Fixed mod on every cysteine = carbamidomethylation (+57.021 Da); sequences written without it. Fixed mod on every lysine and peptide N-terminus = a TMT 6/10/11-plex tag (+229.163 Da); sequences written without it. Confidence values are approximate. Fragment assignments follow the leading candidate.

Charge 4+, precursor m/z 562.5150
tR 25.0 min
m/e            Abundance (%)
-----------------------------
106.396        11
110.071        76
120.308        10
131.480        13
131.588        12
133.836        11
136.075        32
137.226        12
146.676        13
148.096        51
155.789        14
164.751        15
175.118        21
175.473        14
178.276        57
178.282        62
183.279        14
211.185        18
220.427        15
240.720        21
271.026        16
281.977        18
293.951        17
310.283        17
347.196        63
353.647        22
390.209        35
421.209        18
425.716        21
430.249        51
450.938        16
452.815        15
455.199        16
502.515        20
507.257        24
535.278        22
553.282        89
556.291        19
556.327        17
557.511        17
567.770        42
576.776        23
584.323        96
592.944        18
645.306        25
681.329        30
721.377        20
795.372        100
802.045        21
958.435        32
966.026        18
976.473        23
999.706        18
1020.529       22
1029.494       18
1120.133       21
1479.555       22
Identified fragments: 175.12: y1+ +R, 390.21: y3+ +SQ, 681.33: y5+ +QY, 795.37: y6+ +N, 958.44: y7+ +Y, 455.20: y16++++, 430.25: b2+ +AE, 584.32: b4+ +PG, 721.38: b5+ +H, 425.72: b6++ +E, 576.78: b10++, 645.31: b11++ +H, 976.47: b8-H2O+, 567.77: b10-H2O++, 556.33: a4+, 110.07: imm. H, 136.08: imm. Y
Candidates:
1. AEPGHEGSTGHYNQYSQR: 99%
PTMs: only the fixed ones; Chemical formula: C92[13C]4H140N29[15N]O33; Calculated monoisotopic mass: 2246.0304 Da; Matched intensity: 42%; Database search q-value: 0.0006; Specificity: one end was not made by the enzyme; Order taken from the database: A1-E2, P3-G4, G7-G10, Q14-Y15, S16-Q17

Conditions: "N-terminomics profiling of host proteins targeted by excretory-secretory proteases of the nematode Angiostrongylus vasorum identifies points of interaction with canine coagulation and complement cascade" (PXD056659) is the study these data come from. The study covers Canis lupus familiaris and Angiostrongylus vasorum. Experimental condition: material: serum; health: healthy; tmt channels: Angiostrongylus vasorum ESP-treated and PBS control, 5 dogs each; extract: post-polymer N-terminal peptides (TAILS). Digestion: trypsin. Run on Orbitrap Fusion Lumos, fragmented with HCD.